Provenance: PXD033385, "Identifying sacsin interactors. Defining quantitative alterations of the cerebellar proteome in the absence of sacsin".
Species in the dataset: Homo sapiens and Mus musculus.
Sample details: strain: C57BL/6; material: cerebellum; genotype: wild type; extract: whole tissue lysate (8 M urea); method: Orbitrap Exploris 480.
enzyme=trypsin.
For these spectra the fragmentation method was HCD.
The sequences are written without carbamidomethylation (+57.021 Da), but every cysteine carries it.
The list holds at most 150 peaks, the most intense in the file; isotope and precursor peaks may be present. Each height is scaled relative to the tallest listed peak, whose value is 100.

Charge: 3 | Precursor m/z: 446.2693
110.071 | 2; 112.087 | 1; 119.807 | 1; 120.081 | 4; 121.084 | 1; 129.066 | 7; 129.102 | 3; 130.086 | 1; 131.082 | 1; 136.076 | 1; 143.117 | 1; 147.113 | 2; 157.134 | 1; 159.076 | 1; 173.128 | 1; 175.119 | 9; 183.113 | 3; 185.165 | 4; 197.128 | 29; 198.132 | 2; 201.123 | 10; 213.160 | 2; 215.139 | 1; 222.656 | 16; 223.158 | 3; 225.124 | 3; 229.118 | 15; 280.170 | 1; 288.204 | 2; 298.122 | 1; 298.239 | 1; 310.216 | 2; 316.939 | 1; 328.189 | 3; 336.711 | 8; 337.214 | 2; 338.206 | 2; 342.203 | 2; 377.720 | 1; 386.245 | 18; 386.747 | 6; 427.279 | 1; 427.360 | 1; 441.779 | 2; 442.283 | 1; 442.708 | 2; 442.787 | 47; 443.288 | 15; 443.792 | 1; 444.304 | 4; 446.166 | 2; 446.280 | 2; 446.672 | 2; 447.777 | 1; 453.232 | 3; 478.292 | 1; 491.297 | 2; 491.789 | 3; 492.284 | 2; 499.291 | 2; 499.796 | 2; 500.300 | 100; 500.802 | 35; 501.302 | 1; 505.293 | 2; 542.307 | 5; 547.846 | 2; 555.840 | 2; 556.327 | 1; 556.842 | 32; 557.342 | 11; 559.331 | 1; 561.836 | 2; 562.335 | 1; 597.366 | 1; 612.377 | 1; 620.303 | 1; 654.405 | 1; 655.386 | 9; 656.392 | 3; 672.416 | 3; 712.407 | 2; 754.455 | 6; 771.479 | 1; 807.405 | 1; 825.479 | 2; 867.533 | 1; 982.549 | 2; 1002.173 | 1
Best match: (-18.01)-EIIDLVLDRIR
How sure: likely
Not ruled out: nothing close
Precursor neutral mass: 1335.786 Da
Assigned peaks:
112.087	immonium R-NH3
175.119	y1
185.165	int LV-CO
197.128	a2
198.132	a2 M+1
201.123	int ID-CO
213.160	int LV
222.656	y3^2
223.158	y3^2 M+1
225.124	b2
229.118	int ID
280.170	y4^2
288.204	y2
310.216	a3
328.189	int DLV
336.711	y5^2
337.214	y5^2 M+1
338.206	b3
342.203	int IID
386.245	y6^2
386.747	y6^2 M+1
427.279	y3-NH3
442.787	y7^2
443.288	y7^2 M+1
443.792	y7^2 M+2
444.304	y3
453.232	b4
491.297	y8-H2O^2
491.789	y8-NH3^2
500.300	y8^2
500.802	y8^2 M+1
501.302	y8^2 M+2
542.307	y4-NH3
556.842	y9^2
557.342	y9^2 M+1
559.331	y4
654.405	y5-H2O
655.386	y5-NH3
656.392	y5-NH3 M+1
672.416	y5
754.455	y6-NH3
771.479	y6
867.533	y7-NH3